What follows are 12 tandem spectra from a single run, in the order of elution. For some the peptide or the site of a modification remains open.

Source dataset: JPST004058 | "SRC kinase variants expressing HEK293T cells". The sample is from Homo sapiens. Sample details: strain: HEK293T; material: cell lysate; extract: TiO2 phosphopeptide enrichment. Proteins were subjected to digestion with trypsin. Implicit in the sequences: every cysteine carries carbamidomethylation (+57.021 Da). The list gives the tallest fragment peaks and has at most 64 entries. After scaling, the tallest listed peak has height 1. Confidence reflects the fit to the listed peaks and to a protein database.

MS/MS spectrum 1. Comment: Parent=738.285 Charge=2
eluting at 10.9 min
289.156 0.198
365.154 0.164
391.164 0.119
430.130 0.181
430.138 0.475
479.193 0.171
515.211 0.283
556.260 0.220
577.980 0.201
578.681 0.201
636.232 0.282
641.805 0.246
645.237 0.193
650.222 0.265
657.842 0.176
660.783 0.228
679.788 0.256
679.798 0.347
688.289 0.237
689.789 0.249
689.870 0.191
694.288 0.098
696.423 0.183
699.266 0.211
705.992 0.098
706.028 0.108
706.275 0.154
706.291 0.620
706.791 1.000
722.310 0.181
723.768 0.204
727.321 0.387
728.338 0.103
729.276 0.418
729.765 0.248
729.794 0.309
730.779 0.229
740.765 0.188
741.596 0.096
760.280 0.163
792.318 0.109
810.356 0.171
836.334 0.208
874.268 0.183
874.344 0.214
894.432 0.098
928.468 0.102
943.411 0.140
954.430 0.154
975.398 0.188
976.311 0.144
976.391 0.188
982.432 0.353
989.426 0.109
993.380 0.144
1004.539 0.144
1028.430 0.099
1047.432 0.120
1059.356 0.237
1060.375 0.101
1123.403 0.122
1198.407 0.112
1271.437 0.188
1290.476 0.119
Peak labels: 289.156 -> y2 +NR, 727.321 -> y6, 874.344 -> y7 +M(+15.99), 975.398 -> y8 +T, 645.237 -> y10 2+ +Y(+79.97)A, 430.138 -> b3 +SVY(+79.97), 479.193 -> y8-H2O 2+, 982.432 -> y9-CH4SO, 1028.430 -> y9-H2O, 515.211 -> y9-NH3 2+, 1271.437 -> y10-H2O, 636.232 -> y10-H2O 2+, 706.291 -> precursor-CH4SO 2+, 729.276 -> precursor-H2O 2+, 729.765 -> precursor-NH3 2+, 706.791 -> precursor-CH4SO 2+ isotope
Matches:
#1 SVY(+79.97)ATM(+15.99)GDHENR - 98%
Calculated monoisotopic mass: 1474.5548 Da
Matched intensity: 39%
Bond coverage: 6 of 11
Measured neutral mass: 1474.555 Da

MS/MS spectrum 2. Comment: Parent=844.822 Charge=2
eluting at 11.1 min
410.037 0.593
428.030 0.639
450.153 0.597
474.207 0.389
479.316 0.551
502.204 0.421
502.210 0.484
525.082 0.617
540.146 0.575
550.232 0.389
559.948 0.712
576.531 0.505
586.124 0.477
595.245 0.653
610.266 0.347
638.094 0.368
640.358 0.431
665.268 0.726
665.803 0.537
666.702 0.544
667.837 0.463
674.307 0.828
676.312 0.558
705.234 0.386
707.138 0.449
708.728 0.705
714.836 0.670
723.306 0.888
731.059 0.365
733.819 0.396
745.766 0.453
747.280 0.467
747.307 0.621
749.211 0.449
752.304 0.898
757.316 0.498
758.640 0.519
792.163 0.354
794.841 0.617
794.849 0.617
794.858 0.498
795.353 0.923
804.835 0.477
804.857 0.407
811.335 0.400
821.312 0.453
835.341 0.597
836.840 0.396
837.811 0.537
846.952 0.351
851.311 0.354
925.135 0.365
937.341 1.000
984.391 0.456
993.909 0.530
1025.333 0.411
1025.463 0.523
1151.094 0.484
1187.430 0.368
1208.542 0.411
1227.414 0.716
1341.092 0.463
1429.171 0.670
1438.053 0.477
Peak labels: 937.341 -> y8, 1187.430 -> y10 +YS, 502.204 -> b5, 665.268 -> b6 +Y, 752.304 -> b7 +S, 474.207 -> a5
Matches:
#1 YGGSHYSSSGY(+79.97)SNSR - 60%
#2 anything else - 40%
Measured neutral mass: 1687.629 Da

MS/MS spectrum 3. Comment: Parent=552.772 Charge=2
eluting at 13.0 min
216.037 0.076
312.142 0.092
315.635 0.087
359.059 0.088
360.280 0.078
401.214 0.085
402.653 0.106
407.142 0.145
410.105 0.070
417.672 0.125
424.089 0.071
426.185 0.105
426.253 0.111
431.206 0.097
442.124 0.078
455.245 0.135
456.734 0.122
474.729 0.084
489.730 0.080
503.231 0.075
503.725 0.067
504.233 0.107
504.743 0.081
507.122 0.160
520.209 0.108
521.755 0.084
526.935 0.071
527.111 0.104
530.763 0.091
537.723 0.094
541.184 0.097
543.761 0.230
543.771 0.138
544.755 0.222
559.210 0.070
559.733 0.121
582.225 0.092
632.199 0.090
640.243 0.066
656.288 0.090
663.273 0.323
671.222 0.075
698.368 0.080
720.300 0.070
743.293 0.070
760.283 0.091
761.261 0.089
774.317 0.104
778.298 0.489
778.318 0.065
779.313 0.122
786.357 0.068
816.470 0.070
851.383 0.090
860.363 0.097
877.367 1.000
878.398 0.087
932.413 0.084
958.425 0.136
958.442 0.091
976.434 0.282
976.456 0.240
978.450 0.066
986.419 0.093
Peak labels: 663.273 -> y5, 778.298 -> y6 +D, 877.367 -> y7 +V, 976.434 -> y8 +V, 958.425 -> b8, 760.283 -> y6-H2O, 543.761 -> precursor-H2O 2+
Matches:
#1 KVVDY(+79.97)TTAK - 99%
Calculated monoisotopic mass: 1103.5264 Da
Matched intensity: 32%
Bond coverage: 5 of 8
Measured neutral mass: 1103.529 Da

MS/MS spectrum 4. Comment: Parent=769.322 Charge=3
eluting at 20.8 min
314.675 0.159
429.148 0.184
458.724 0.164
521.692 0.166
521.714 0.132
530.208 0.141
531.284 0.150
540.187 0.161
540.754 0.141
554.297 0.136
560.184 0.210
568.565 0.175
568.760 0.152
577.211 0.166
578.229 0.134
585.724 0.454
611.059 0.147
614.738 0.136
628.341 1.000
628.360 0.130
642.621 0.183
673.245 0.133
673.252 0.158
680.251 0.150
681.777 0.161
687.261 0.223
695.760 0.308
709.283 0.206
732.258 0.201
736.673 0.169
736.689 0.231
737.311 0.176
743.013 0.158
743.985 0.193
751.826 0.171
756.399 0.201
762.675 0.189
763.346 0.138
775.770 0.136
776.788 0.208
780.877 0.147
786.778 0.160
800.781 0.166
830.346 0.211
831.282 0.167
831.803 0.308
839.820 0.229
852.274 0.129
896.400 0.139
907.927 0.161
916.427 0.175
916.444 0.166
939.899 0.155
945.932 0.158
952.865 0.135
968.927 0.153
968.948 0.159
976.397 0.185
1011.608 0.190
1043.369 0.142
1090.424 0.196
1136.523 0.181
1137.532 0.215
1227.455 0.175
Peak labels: 531.284 -> y5, 628.341 -> y6 +P, 314.675 -> y6 2+, 756.399 -> y7 +Q, 916.427 -> y8 +C, 458.724 -> y8 2+, 1136.523 -> y10 +GY, 568.760 -> y10 2+, 429.148 -> b6 2+, 521.692 -> b8 2+ +QG, 585.724 -> b9 2+ +Q, 1227.455 -> b10 +G, 695.760 -> b11 2+ +Y, 775.770 -> b12 2+ +C, 839.820 -> b13 2+ +Q, 577.211 -> b9-NH3 2+, 687.261 -> b11-NH3 2+, 831.282 -> b13-NH3 2+, 736.673 -> precursor-H3PO4 3+, 1137.532 -> y10 isotope
Matches:
#1 YQHY(+79.97)GQQGQGYCQPDAAVR - 70%
#2 Y(+79.97)QHYGQQGQGYCQPDAAVR - 20%
Measured neutral mass: 2304.944 Da

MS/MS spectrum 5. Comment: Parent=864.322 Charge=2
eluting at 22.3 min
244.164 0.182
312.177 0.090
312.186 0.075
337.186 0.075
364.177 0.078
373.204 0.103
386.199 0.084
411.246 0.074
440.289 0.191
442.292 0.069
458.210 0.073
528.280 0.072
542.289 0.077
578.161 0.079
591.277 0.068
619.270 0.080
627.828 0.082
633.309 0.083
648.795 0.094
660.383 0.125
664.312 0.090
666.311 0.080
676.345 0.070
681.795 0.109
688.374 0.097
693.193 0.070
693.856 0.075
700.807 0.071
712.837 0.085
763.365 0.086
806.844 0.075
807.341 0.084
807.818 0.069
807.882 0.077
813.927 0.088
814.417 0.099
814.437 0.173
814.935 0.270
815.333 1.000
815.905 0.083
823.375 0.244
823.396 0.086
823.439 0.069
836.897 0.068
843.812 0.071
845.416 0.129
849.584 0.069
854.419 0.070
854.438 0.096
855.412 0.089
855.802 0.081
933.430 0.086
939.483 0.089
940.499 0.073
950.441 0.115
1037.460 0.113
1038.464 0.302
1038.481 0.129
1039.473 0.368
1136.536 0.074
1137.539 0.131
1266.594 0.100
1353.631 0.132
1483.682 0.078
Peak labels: 312.177 -> y2 +HR, 411.246 -> y3 +V, 542.289 -> y4 +M, 578.161 -> b5, 693.193 -> b6 +D, 815.333 -> precursor-H3PO4 2+, 855.802 -> precursor-NH3 2+
Matches:
#1 HGS(+79.97)SEDY(+79.97)LHMVHR - 45%
#2 HGSS(+79.97)EDY(+79.97)LHMVHR - 40%
Measured neutral mass: 1726.629 Da

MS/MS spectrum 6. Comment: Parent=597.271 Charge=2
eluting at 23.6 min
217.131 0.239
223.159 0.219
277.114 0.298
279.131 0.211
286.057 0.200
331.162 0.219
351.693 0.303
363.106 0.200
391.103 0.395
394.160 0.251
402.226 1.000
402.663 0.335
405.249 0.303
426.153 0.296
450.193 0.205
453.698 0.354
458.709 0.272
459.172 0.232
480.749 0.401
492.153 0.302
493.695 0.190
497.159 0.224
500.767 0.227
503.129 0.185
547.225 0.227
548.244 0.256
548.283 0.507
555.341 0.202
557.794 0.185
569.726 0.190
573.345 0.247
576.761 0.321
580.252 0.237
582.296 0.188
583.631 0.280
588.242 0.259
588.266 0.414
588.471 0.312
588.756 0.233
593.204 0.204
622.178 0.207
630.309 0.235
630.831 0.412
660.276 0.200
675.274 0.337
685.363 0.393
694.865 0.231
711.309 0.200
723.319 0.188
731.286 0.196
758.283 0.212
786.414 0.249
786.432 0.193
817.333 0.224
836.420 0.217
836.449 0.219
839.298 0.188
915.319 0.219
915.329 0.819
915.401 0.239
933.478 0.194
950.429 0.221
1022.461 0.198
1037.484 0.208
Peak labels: 573.345 -> y4, 351.693 -> y5 2+ +E, 402.226 -> y6 2+ +T, 391.103 -> b2 +Y(+79.97)F, 492.153 -> b3 +T, 555.341 -> y4-H2O, 685.363 -> y5-NH3, 786.414 -> y6-NH3, 933.478 -> y7-NH3, 363.106 -> a2, 548.283 -> precursor-H3PO4 2+, 588.266 -> precursor-H2O 2+, 588.756 -> precursor-NH3 2+
Matches:
#1 Y(+79.97)FTEELRR - 90%
Calculated monoisotopic mass: 1192.5278 Da
Matched intensity: 26%
Bond coverage: 3 of 7
Measured neutral mass: 1192.527 Da

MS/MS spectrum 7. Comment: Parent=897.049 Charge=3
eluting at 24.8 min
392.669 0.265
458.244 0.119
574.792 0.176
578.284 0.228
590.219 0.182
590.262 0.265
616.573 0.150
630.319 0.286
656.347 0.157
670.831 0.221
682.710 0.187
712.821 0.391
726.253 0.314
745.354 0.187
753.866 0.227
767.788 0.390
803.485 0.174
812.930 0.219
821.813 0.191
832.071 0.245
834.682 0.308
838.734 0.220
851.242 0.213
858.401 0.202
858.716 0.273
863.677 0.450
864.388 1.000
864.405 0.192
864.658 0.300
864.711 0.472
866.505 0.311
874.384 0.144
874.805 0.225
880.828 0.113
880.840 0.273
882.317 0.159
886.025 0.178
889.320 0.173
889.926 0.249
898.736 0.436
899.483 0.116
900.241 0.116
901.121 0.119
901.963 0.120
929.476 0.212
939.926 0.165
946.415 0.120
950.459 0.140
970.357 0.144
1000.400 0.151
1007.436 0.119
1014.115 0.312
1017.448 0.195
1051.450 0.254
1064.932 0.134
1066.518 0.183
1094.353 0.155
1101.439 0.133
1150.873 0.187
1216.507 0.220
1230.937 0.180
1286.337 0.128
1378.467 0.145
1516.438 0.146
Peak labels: 929.476 -> y9, 578.284 -> y11 2+ +PE, 656.347 -> y12 2+ +R, 1216.507 -> y21 2+, 726.253 -> b5, 1378.467 -> b11, 767.788 -> b12 2+ +R, 880.840 -> b14 2+ +PE, 1064.932 -> b18 2+, 889.926 -> y17-H3PO4 2+, 882.317 -> b7-H2O, 864.388 -> precursor-H3PO4 3+
Matches:
#1 TRS(+79.97)WDSSS(+79.97)PVDRPEPEAASPTTR - 30%
#2 TRS(+79.97)WDSS(+79.97)SPVDRPEPEAASPTTR - 20%
#3 TRS(+79.97)WDS(+79.97)SSPVDRPEPEAASPTTR - 10%
#4 TRSWDS(+79.97)S(+79.97)SPVDRPEPEAASPTTR - 5%
#5 anything else - 35%
Measured neutral mass: 2688.125 Da

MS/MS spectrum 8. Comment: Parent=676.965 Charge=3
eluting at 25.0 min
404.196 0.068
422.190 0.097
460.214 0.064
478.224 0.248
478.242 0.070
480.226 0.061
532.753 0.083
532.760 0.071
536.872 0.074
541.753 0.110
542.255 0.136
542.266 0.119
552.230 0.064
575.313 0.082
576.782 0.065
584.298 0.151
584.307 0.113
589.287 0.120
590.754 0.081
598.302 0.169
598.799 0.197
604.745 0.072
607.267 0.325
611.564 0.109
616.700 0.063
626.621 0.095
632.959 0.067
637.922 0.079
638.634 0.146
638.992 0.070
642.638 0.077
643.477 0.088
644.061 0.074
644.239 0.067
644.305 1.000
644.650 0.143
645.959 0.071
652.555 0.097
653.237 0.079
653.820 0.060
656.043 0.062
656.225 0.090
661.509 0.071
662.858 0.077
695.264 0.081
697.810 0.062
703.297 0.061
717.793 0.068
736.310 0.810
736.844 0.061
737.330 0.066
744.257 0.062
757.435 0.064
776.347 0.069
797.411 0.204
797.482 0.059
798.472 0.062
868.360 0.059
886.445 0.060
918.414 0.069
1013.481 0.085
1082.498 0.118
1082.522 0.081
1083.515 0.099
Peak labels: 478.224 -> y4, 607.267 -> y5 +E, 736.310 -> y6 +E, 797.411 -> b7, 1013.481 -> b9 +SE, 590.754 -> b10 2+ +S(+79.97), 460.214 -> y4-H2O, 918.414 -> y8-H3PO4, 1082.522 -> b10-H3PO4, 541.753 -> b10-H3PO4 2+, 598.302 -> b11-H3PO4 2+, 703.297 -> b12-NH3 2+, 868.360 -> b15-H2O 2+, 644.305 -> precursor-H3PO4 3+, 542.255 -> b10-H3PO4 2+ isotope, 598.799 -> b11-H3PO4 2+ isotope
Matches:
#1 LRPISDDSES(+79.97)IEESDTR - 80%
#2 LRPISDDS(+79.97)ESIEESDTR - 5%
Measured neutral mass: 2027.873 Da

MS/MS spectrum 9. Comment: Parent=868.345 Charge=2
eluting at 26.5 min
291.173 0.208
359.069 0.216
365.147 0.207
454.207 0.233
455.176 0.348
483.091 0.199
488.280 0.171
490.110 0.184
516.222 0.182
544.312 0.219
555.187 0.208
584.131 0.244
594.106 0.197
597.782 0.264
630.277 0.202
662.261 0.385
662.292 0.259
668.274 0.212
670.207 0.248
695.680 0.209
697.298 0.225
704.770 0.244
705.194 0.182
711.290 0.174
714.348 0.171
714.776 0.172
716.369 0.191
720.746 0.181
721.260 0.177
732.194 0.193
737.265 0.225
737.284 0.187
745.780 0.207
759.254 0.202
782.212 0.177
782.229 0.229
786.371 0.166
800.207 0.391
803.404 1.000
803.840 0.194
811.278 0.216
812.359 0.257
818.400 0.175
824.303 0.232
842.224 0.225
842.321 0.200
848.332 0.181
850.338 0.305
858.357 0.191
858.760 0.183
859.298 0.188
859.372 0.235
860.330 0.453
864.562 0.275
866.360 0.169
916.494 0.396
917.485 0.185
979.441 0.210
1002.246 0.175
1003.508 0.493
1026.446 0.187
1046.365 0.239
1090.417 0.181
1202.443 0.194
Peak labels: 662.261 -> y6, 516.222 -> b4, 759.254 -> b5 +Y(+79.97), 1202.443 -> y10-H2O
Matches:
#1 CQNIY(+79.97)LTTGY(+79.97)AGSK - 25%
#2 CQNIY(+79.97)LTTGYAGS(+79.97)K - 25%
#3 CQNIY(+79.97)LT(+79.97)TGYAGSK - 5%
#4 anything else - 45%
Measured neutral mass: 1734.675 Da

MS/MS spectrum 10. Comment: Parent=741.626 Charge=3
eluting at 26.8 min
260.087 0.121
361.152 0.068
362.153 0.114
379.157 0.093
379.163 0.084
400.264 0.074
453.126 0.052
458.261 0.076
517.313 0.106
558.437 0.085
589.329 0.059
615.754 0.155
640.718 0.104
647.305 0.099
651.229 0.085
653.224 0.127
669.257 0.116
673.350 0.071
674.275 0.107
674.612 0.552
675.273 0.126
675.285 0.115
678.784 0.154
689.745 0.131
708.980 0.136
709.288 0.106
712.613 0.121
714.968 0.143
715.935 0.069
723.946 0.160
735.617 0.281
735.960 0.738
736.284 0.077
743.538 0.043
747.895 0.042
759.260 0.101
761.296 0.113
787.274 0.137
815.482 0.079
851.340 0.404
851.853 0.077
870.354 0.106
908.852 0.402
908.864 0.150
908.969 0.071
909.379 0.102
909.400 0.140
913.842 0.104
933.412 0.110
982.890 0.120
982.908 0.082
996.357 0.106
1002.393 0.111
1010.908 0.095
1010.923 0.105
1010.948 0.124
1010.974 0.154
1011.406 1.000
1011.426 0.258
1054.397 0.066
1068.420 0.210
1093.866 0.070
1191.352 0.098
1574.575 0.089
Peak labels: 400.264 -> y3 +RPK, 678.784 -> y8 2+, 851.340 -> y11 2+ +EES, 908.864 -> y12 2+ +D, 1010.908 -> y14 2+ +GF, 674.275 -> y14 3+, 1068.420 -> y15 2+ +D, 712.613 -> y15 3+, 260.087 -> b3 +SDG, 651.229 -> b6 +FDE, 1002.393 -> y14-NH3 2+, 735.617 -> precursor-H2O 3+, 735.960 -> precursor-NH3 3+
Matches:
#1 SDGFDEESQRY(+79.97)Y(+79.97)WRPK - 99%
Calculated monoisotopic mass: 2221.8507 Da
Matched intensity: 28%
Bond coverage: 8 of 15
Measured neutral mass: 2221.856 Da

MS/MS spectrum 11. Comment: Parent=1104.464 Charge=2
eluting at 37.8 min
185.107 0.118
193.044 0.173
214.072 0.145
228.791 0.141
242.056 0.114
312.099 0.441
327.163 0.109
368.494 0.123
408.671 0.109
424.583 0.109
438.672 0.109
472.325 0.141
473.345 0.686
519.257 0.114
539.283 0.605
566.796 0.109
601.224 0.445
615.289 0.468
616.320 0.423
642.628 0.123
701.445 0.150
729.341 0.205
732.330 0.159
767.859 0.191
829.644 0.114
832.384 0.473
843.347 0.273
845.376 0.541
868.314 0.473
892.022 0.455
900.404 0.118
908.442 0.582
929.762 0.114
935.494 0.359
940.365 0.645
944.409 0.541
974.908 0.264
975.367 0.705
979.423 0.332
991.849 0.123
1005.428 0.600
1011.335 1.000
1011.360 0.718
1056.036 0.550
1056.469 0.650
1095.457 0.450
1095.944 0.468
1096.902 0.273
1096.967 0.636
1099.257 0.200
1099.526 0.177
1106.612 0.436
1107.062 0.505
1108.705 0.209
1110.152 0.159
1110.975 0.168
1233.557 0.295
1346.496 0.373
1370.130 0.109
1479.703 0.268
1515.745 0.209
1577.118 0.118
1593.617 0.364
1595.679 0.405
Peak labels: 845.376 -> y6, 1593.617 -> y12, 974.908 -> y15 2+ +QLN, 615.289 -> b5, 729.341 -> b6 +N, 843.347 -> b7-NH3, 1346.496 -> b11-NH3, 1095.457 -> precursor-H2O 2+, 1095.944 -> precursor-NH3 2+
Matches:
#1 MQQLNNMDEVCY(+79.97)ENVLK - 90%
Calculated monoisotopic mass: 2206.9098 Da
Matched intensity: 16%
Bond coverage: 4 of 16
Measured neutral mass: 2206.913 Da

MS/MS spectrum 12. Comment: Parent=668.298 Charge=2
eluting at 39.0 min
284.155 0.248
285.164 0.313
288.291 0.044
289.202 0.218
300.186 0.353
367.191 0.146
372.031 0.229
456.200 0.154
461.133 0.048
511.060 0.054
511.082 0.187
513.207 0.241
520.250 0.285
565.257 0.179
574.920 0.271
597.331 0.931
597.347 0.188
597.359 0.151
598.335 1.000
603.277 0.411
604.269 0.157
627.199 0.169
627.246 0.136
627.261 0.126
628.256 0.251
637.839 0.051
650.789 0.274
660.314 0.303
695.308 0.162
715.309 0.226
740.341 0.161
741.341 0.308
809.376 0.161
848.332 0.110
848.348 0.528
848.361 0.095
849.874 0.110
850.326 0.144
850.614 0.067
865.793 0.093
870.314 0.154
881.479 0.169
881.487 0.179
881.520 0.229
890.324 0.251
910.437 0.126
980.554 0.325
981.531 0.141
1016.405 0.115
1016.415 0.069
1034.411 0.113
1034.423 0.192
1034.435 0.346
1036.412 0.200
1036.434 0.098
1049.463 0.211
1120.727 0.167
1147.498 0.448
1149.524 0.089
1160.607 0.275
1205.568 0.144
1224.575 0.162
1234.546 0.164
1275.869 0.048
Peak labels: 604.269 -> y4, 848.348 -> y6 +DE, 1034.423 -> y7 +W, 1147.498 -> y8 +I, 1234.546 -> y9 +S, 603.277 -> b5, 715.309 -> y5-H2O, 1016.415 -> y7-H2O, 565.257 -> y8-H2O 2+, 284.155 -> b3-H2O
Matches:
#1 TSIWDETLY(+79.97)K - 99%
Calculated monoisotopic mass: 1334.5795 Da
Matched intensity: 19%
Bond coverage: 6 of 9
Measured neutral mass: 1334.581 Da